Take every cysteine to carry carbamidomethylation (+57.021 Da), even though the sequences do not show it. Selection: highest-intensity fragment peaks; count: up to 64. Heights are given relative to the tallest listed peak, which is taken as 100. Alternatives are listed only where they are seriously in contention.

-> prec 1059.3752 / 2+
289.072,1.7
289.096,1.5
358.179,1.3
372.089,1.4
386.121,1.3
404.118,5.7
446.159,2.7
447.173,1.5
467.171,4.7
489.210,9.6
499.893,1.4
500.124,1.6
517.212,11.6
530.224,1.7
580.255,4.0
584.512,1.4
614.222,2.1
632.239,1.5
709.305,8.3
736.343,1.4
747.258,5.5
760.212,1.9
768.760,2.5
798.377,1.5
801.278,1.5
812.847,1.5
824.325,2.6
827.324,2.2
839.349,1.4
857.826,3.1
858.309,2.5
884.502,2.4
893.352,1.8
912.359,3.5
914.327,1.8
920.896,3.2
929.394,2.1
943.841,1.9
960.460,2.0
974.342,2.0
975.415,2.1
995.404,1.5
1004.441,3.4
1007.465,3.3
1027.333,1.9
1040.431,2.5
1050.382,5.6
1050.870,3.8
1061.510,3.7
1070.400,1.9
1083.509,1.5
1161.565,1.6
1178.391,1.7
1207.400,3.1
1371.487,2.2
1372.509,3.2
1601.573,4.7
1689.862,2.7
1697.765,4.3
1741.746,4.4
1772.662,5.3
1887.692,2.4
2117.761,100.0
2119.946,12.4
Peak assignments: [(2117.761, "prec"), (517.212, "b_5"), (489.210, "a_5"), (709.305, "y_5"), (404.118, "b_4"), (1050.382, "prec-H2O²⁺"), (747.258, "b_7"), (467.171, "y_3"), (1601.573, "y_13"), (580.255, "y_4"), (1050.870, "prec-NH3²⁺"), (1207.400, "b_11"), (857.826, "y_14²⁺"), (824.325, "y_6"), (1371.487, "y_11"), (614.222, "b_6-H2O"), (943.841, "y_16²⁺"), (893.352, "y_7-H2O"), (632.239, "b_6"), (801.278, "y_13²⁺")]
Possible peptides:
1. ACDGIN(deam)DCGDQSDELCCK - 0.98
Matched intensity: 63% | Bonds covered: 10 of 17 | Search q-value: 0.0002 | Protein: Complement factor I (CFI, P05156) | Species: Homo sapiens | Precursor neutral mass: 2116.736 Da | Residues whose order the peaks leave open: A1-C2, D3-G4, C8-Q11, C16-K18

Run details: Organism of origin: Homo sapiens. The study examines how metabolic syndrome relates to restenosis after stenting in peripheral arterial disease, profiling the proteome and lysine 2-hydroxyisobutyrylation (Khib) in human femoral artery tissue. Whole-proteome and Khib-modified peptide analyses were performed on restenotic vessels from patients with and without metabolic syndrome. Proteins were cut into peptides with trypsin. Spectrometer: timsTOF Pro. Multiply charged fragments may be listed at their singly charged m/z, since the data were charge-deconvoluted.